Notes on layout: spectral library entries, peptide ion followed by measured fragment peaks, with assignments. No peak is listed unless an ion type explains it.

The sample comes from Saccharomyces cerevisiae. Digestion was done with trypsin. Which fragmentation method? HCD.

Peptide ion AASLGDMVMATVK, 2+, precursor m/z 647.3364
115.087 ... 128 a_2
129.103 ... 1000 y_1-H2O
130.087 ... 191 y_1-NH3
143.082 ... 166 b_2
147.114 ... 400 y_1
212.105 ... 203 b_3-H2O
229.156 ... 212 y_2-NH3
230.115 ... 275 b_3
246.183 ... 282 y_2
549.312 ... 146 y_5
779.421 ... 97 y_7
951.470 ... 646 y_9
1064.559 ... 132 y_10
1151.586 ... 94 y_11
Confidence in the match: 99%